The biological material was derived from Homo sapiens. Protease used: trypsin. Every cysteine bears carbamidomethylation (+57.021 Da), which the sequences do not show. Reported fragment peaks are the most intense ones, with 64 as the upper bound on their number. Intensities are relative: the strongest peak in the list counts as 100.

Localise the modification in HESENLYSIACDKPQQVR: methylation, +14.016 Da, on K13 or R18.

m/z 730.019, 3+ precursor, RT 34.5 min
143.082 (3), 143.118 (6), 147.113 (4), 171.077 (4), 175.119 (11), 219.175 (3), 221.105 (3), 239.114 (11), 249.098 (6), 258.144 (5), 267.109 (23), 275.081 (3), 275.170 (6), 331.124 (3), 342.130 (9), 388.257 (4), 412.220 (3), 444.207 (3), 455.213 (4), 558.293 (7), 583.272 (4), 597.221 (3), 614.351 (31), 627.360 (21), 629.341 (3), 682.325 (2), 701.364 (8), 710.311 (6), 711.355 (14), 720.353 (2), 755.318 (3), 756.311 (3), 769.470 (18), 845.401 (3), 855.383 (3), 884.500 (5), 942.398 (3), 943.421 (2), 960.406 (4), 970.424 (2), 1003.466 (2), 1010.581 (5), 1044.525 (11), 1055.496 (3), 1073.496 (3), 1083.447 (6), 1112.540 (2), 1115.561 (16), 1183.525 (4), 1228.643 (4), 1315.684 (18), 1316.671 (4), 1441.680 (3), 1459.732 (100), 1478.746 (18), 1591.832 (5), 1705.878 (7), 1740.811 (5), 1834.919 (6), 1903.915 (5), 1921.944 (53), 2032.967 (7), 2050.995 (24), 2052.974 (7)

Localized to K13: HESENLYSIACDK[+14.0157]PQQVR. Evidence: y1 at 175.119 and y5 at 627.360. Fits K13. Does not fit R18.

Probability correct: 0.90
Matched peaks: 175.119 [y1] | 239.114 [a2] | 249.098 [b2-H2O] | 258.144 [internal DK[+14.0157]] | 267.109 [b2] | 331.124 [internal SEN] | 444.207 [internal SENL] | 558.293 [y9 2+] | 597.221 [b5] | 627.360 [y5] | 710.311 [b6] | 769.470 [y6] | 884.500 [y7] | 942.398 [b8-H2O] | 960.406 [b8] | 1044.525 [y8] | 1055.496 [b9-H2O] | 1073.496 [b9] | 1115.561 [y9] | 1228.643 [y10] | 1315.684 [y11] | 1478.746 [y12] | 1591.832 [y13] | 1705.878 [y14] | 1834.919 [y15] | 1903.915 [y16-H2O] | 1921.944 [y16] | 2032.967 [y17-H2O] | 2050.995 [y17]